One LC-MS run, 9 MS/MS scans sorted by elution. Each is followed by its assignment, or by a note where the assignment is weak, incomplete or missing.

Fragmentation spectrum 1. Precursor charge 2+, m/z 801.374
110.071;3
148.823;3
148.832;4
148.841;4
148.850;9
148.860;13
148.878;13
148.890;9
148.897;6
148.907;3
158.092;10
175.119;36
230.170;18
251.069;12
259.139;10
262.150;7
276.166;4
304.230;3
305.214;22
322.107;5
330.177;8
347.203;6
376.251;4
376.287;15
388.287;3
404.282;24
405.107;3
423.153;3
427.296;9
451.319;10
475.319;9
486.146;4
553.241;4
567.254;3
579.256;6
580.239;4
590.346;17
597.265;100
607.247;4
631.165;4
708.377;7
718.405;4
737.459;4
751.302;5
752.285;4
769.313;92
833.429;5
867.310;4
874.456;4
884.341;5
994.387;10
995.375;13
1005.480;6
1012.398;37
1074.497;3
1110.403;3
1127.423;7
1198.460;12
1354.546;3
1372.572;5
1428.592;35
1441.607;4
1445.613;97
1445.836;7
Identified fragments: 175.119 [y1]; 276.166 [y2]; 347.203 [y3]; 597.265 [y5]; 769.313 [y7]; 884.341 [y8]; 1012.398 [y9]; 1127.423 [y10]; 1198.460 [y11]; 404.282 [b1]; 475.319 [b2]; 590.346 [b3]; 718.405 [b4]; 833.429 [b5]; 1005.480 [b7]; 158.092 [y1-NH3]; 259.139 [y2-NH3]; 330.177 [y3-NH3]; 579.256 [y5-H2O]; 580.239 [y5-NH3]; 751.302 [y7-H2O]; 752.285 [y7-NH3]; 867.310 [y8-NH3]; 994.387 [y9-H2O]; 995.375 [y9-NH3]; 1110.403 [y10-NH3]; 1074.497 [b8-H2O]; 376.287 [a1]; 251.069 [internal-SM[Dioxidation]]; 322.107 [internal-SM[Dioxidation]A]; 423.153 [internal-SM[Dioxidation]AT]; 305.214 [intact tag]
Leading candidate: [TMTpro]-VADQDGDSM[Dioxidation]ATR
Certainty: very likely
Cleavages seen: 9 of 11 | Protein: Reticulocalbin-3 (Rcn3, Q8BH97) | Order not shown by the fragments: G6-D7, S8-M9

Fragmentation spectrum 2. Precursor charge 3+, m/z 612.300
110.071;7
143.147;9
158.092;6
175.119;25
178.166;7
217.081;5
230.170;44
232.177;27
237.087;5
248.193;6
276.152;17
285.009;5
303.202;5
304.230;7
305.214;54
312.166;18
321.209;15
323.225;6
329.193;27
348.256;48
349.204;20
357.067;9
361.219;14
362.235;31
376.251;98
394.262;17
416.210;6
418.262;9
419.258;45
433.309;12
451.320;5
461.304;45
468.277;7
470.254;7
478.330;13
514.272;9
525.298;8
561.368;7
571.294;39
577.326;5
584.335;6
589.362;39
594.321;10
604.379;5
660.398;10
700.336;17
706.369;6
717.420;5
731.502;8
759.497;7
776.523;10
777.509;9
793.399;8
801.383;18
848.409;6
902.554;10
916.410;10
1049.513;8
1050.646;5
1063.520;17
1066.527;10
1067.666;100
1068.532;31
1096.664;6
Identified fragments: 175.119 [y1]; 329.193 [y3]; 514.272 [y5]; 571.294 [y6]; 700.336 [y7]; 801.383 [y8]; 916.410 [y9]; 362.235 [b1]; 461.304 [b2]; 589.362 [b3]; 660.398 [b4]; 717.420 [b5]; 158.092 [y1-NH3]; 312.166 [y3-NH3]; 433.309 [a2]; 561.368 [a3]; 305.214 [intact tag]
Leading candidate: [TMTpro]-GVQAGN[Deamidated]SDTEGGQPGR
Certainty: very likely
Cleavages seen: 12 of 15 | Protein: Apoptotic chromatin condensation inducer in the nucleus (Acin1, Q9JIX8) | Order not shown by the fragments: N6-S7, G12-Q13, P14-G15

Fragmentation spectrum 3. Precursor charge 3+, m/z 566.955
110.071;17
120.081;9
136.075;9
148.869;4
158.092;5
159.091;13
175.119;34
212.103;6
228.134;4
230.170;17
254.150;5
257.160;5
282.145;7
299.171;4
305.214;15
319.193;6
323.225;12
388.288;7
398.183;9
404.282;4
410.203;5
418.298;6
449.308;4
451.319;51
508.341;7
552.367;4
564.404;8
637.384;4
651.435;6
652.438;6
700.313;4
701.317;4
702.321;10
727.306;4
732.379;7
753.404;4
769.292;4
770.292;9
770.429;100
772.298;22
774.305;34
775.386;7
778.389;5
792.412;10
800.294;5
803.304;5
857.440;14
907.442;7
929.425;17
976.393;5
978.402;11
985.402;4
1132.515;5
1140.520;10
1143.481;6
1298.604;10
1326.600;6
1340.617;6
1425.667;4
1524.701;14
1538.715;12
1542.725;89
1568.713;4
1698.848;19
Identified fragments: 175.119 [y1]; 770.429 [y6]; 907.442 [y7]; 792.412 [b5]; 929.425 [b6]; 1140.520 [b8]; 1326.600 [b9]; 1425.667 [b10]; 158.092 [y1-NH3]; 257.160 [y2-NH3]; 753.404 [y6-NH3]; 1132.515 [y9-NH3]; 775.386 [b5-NH3]; 1298.604 [a9]; 1698.848 [p]; 398.183 [internal-PNW]; 159.091 [immonium W]; 305.214 [intact tag]
Leading candidate: [TMTpro]-GTSQNDPNWVVR plus a sodium ion in place of a proton (+21.982 Da), site not determined
Certainty: very likely
Protein: Thrombospondin-1 (Thbs1, P35441)

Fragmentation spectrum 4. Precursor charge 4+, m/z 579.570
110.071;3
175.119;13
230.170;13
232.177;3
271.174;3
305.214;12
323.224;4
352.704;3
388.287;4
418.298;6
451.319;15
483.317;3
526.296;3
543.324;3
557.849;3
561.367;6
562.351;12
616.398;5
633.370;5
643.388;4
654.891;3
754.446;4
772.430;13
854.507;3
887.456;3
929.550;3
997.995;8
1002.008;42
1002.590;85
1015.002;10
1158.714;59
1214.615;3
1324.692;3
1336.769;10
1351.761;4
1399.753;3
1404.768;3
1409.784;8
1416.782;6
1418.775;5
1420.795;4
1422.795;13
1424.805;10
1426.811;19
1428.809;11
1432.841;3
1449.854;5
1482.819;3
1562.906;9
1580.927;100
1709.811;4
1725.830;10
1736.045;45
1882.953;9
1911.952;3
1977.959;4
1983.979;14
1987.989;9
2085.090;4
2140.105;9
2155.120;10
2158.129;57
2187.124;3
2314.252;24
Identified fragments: 451.319 [y1]; 1482.819 [y11]; 352.704 [b3++]; 561.367 [y2-H2O]; 562.351 [y2-NH3]; 305.214 [intact tag]
Leading candidate: [TMTpro]-QRDELGQGLQGVEQK[TMTpro] with a sodium ion in place of a proton (+21.982 Da) (unlocalised)
Certainty: long shot

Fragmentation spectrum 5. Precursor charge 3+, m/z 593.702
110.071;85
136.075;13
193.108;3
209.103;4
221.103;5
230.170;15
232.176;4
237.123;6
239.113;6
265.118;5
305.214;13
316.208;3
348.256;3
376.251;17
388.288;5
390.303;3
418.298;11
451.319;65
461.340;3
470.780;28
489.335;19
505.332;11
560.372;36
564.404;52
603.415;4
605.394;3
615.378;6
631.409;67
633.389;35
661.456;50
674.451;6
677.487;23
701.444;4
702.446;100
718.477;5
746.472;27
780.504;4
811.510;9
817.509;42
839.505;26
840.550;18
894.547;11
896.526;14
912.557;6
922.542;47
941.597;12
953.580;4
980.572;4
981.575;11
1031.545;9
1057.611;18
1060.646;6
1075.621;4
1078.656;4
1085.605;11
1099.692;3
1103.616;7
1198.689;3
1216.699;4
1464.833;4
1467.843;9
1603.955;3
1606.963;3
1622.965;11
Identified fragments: 451.319 [y1]; 564.404 [y2]; 661.456 [y3]; 418.298 [b1]; 505.332 [b2]; 633.389 [b3]; 746.472 [b4]; 817.509 [b5]; 980.572 [b6]; 780.504 [y4-H2O]; 615.378 [b3-H2O]; 390.303 [a1]; 605.394 [a3]; 718.477 [a4]; 110.071 [immonium H]; 136.075 [immonium Y]; 305.214 [intact tag]; 981.575 [b6 M+1]
Leading candidate: [TMTpro]-LSQLAYHPLK[TMTpro] picked at isotope +1
Certainty: near certain
Cleavages seen: 9 of 9 | Protein: Protein Niban 2 (Niban2, Q8R1F1) | Order not shown by the fragments: none

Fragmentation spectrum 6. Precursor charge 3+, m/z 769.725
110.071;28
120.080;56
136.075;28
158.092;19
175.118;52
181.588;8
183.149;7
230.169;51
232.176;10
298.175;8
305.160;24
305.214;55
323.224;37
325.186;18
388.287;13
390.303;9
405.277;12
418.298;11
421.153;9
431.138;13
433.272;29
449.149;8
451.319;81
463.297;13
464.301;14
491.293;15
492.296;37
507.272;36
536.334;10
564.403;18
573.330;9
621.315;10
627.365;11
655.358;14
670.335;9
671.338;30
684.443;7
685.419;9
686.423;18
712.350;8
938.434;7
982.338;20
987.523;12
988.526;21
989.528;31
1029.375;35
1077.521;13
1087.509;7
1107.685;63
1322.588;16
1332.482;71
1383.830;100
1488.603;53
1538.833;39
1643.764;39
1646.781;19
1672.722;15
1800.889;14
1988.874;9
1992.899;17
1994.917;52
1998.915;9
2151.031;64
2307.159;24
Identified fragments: 451.319 [y1]; 564.403 [y2]; 1800.889 [y14]; 507.272 [b2]; 621.315 [b4]; 1488.603 [b11]; 1672.722 [b13]; 2307.159 [p]; 136.075 [immonium Y]; 305.214 [intact tag]
Leading candidate: [TMTpro]-SDGGYTYDTSDLAAIK[TMTpro] plus a sodium ion in place of a proton (+21.982 Da), site not determined
Certainty: toss-up

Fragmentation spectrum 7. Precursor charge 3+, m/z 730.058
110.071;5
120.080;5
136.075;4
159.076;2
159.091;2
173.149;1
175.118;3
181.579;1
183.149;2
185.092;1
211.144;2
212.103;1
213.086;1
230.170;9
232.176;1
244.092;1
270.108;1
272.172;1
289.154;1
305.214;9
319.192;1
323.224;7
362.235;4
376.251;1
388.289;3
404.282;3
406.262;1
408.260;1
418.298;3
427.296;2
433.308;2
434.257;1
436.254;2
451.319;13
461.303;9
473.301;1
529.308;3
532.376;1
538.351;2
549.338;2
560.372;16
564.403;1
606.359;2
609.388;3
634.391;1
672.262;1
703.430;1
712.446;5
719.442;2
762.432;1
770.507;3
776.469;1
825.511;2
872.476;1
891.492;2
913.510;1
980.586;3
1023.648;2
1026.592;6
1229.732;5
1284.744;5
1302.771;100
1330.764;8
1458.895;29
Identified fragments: 451.319 [y1]; 538.351 [y2]; 609.388 [y3]; 436.254 [b1]; 549.338 [b2]; 606.359 [b3]; 719.442 [b4]; 776.469 [b5]; 891.492 [b6]; 433.308 [y1-H2O]; 408.260 [a1]; 305.214 [intact tag]
Leading candidate: [TMTpro]-MLGLGDM[Oxidation]NADQLASK[TMTpro]
Certainty: very likely
Cleavages seen: 9 of 14 | Protein: ATPase GET3 (Get3, O54984) | Order not shown by the fragments: M7-L12

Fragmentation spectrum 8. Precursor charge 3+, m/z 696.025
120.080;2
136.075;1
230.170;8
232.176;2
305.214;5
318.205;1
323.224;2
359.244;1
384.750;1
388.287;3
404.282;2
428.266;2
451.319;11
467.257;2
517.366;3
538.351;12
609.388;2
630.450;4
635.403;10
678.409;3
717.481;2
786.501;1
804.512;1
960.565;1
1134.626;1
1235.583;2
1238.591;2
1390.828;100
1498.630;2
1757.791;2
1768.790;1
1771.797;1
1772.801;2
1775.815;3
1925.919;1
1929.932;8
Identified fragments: 451.319 [y1]; 136.075 [immonium Y]; 305.214 [intact tag]
Leading candidate: [TMTpro]-SWDSEEILEGYK[TMTpro] with a sodium ion in place of a proton (+21.982 Da); the site is not settled
Certainty: toss-up

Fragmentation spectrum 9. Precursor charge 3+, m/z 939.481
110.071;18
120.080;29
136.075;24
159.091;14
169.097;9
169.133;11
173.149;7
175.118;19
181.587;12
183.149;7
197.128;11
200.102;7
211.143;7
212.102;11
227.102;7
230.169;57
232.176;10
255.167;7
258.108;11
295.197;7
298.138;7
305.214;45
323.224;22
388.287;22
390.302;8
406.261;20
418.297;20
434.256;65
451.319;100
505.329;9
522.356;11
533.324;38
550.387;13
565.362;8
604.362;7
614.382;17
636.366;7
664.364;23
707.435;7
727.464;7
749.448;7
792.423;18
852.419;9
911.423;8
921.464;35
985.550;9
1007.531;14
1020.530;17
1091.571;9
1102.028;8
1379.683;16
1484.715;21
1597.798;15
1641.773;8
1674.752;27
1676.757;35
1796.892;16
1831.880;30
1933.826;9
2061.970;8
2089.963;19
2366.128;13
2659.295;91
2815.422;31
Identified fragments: 451.319 [y1]; 614.382 [y2]; 727.464 [y3]; 985.550 [y5]; 1484.715 [y9]; 1597.798 [y10]; 1796.892 [y12]; 434.256 [b1]; 533.324 [b2]; 664.364 [b3]; 792.423 [b4]; 921.464 [b5]; 1020.530 [b6]; 1091.571 [b7]; 1831.880 [b13]; 2089.963 [b15]; 2366.128 [b17]; 1379.683 [y8-H2O]; 406.261 [a1]; 505.329 [a2]; 636.366 [a3]; 2061.970 [a15]; 200.102 [internal-AQ]; 258.108 [internal-QE]; 120.080 [immonium F]; 136.075 [immonium Y]; 305.214 [intact tag]
Leading candidate: [TMTpro]-EVMQEVAQLSQFDEELYK[TMTpro] and a sodium ion in place of a proton (+21.982 Da), position not fixed by the fragments
Certainty: very likely
Protein: Serine--tRNA ligase, cytoplasmic (Sars1, P26638)

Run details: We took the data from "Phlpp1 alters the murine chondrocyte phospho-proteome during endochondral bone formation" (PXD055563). This sample is of Mus musculus origin. The sample: material: chondrocytes; extract: total protein (unenriched); fraction: 09. enzyme=trypsin. Spectra were acquired on Orbitrap Fusion Lumos.